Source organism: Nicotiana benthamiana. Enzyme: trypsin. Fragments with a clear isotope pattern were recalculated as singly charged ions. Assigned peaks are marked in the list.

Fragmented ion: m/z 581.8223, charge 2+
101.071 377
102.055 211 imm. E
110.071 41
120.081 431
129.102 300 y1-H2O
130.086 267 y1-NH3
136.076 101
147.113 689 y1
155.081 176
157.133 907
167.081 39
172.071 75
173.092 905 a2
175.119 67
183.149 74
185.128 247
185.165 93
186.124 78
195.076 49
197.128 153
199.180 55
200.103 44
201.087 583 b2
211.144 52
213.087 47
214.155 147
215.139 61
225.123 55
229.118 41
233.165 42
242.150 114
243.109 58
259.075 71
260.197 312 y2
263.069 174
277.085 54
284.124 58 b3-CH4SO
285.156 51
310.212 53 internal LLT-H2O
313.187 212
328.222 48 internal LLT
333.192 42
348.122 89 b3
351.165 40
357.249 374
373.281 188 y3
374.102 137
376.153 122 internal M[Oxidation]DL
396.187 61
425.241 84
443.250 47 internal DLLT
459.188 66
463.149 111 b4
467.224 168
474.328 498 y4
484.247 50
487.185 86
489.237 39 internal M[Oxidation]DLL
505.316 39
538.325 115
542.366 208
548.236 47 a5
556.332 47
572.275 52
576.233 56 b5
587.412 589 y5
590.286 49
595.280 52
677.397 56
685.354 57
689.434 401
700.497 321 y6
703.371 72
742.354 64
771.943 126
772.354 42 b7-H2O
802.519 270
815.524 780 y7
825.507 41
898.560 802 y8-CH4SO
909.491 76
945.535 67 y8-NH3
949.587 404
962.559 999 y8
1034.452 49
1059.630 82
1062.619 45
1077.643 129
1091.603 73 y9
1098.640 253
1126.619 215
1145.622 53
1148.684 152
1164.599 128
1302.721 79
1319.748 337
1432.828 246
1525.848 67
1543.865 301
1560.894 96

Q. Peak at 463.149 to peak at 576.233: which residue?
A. The peaks are 113.084 apart, matching leucine or isoleucine (L/I) with residue mass 113.084.

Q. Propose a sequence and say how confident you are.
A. AEM[Oxidation]DLLTIIK (99%)

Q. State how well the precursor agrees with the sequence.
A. Calc. m/z 581.8230, error -1.3 ppm.

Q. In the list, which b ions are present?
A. b2, b3, b4 and b5.

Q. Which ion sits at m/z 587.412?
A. It is y5 at m/z 587.412: the last 5 residues (LTIIK), charge 1+.

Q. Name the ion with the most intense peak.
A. For m/z 962.559, the assignment is y8: the last 8 residues (MDLLTIIK), charge 1+.